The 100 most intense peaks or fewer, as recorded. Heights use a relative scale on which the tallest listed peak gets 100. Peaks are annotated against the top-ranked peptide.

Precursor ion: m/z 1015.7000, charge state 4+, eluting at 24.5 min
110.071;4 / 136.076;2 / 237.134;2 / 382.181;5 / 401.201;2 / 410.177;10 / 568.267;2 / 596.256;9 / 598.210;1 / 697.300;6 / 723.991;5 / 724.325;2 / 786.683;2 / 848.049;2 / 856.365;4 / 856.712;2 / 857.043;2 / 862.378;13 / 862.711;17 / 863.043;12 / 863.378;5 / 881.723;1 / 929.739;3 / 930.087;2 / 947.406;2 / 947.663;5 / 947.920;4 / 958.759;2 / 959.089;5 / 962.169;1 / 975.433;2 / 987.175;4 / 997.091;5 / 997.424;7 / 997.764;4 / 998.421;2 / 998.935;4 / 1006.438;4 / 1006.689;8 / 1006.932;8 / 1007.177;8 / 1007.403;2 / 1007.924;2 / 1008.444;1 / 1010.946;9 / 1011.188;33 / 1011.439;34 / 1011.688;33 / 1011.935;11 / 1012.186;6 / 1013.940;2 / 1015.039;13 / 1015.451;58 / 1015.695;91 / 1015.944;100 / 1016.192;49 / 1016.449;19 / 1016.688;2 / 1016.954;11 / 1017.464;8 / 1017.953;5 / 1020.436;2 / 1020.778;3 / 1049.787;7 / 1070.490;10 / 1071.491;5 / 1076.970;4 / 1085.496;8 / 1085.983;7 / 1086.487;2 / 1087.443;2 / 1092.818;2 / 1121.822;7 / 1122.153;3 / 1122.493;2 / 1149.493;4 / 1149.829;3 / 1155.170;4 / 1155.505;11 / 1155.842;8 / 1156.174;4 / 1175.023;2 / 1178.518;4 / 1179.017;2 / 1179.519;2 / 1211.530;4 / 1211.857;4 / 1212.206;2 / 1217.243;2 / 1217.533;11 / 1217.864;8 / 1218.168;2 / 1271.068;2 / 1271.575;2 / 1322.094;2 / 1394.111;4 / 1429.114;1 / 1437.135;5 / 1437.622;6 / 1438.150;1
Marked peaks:
mz,ion
110.071,immonium H
382.181,a5
410.177,b5
596.256,b6
697.300,b7
723.991,y21³⁺
724.325,y21³⁺ iso1
997.091,b29³⁺
997.424,b29³⁺ iso1
997.764,b29³⁺ iso2
1008.444,y20-NH3²⁺
1010.946,p-H2O⁴⁺
1011.188,p-NH3⁴⁺
1011.439,p-NH3⁴⁺ iso1
1011.688,p-NH3⁴⁺ iso2
1011.935,p-NH3⁴⁺ iso3
1013.940,b20²⁺
1020.436,y30³⁺
1020.778,y30³⁺ iso1
1070.490,y11
1071.491,y11 iso1
1076.970,y21-NH3²⁺
1085.496,y21²⁺
1087.443,b11
1155.170,y34³⁺
1155.505,y34³⁺ iso1
1155.842,y34³⁺ iso2
1156.174,y34³⁺ iso3
1178.518,y22²⁺
1179.017,y22²⁺ iso1
1179.519,y22²⁺ iso2
1271.068,y24²⁺
1271.575,y24²⁺ iso1
1429.114,b28-NH3²⁺
1437.135,y28²⁺
Sequence: GSAGHWTSESSVSGSTGQWHSESGSFRPDSPGSGNARPNN via the M+1 peak [90%]
PTMs: none
Formula: C167H244N56O64
Monoisotopic mass: 4057.7560 Da
Cleavages seen: 11 of 39
Protein match: Fibrinogen alpha chain (FGA, P02671)
Neutral mass: 4058.771 Da (M+1 peak)

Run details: Organism of origin: Homo sapiens. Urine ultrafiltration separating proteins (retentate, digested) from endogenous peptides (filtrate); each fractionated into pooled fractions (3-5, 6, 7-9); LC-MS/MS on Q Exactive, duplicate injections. Peptides were fragmented with HCD.